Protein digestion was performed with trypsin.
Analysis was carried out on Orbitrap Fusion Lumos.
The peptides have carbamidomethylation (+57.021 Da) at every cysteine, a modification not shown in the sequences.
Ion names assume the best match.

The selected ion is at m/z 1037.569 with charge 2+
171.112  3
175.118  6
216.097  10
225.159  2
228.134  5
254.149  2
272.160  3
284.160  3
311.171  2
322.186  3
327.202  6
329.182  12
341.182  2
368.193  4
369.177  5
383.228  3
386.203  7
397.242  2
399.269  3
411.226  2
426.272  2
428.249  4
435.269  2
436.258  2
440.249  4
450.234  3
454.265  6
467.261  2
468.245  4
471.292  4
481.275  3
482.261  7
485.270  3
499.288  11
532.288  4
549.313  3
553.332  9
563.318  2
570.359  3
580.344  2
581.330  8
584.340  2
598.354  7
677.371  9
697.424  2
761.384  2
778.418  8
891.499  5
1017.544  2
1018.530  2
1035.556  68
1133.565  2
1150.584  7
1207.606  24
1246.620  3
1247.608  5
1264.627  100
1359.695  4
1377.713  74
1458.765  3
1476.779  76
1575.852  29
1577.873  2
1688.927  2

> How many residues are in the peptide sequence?
The peptide is 21 residues long.

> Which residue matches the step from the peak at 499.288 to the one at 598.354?
Gap 99.066: valine (V), residue mass 99.068.

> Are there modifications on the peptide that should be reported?
None.

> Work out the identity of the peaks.
175.118 is y1 +R; 322.186 is y2 +F; 435.269 is y3 +L; 549.313 is y4 +N; 677.371 is y6 +GA; 778.418 is y7 +T; 891.499 is y8 +L; 1035.556 is y10 +GS; 1150.584 is y11 +D; 1207.606 is y12 +G; 1264.627 is y13 +G; 1377.713 is y14 +I; 1476.779 is y15 +V; 1575.852 is y16 +V; 1688.927 is y17 +L; 171.112 is b2 +GI; 272.160 is b3 +T; 386.203 is b4 +N; 499.288 is b5 +L; 598.354 is b6 +V; 697.424 is b7 +V; 532.288 is y4-NH3; 1017.544 is y10-H2O; 1018.530 is y10-NH3; 1133.565 is y11-NH3; 1246.620 is y13-H2O; 1247.608 is y13-NH3; 1359.695 is y14-H2O; 1458.765 is y15-H2O; 254.149 is b3-H2O; 368.193 is b4-H2O; 369.177 is b4-NH3; 481.275 is b5-H2O; 482.261 is b5-NH3; 580.344 is b6-H2O; 581.330 is b6-NH3; 471.292 is a5; 570.359 is a6; 216.097 is int. TN; 228.134 is int. NL; 311.171 is int. ITN-H2O; 327.202 is int. NLV; 329.182 is int. ITN; 426.272 is int. NLVV; 428.249 is int. TNLV

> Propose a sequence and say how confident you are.
GITNLVVIGGDGSLTGANLFR
Assignment confidence: almost certain

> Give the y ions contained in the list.
y1, y2, y3, y4, y6, y7, y8, y10, y11, y12, y13, y14, y15, y16 and y17.

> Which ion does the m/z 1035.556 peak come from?
The peak at m/z 1035.556 belongs to y10, i.e. the last 10 residues (GSLTGANLFR), charge 1+.

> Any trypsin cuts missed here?
Count: 0.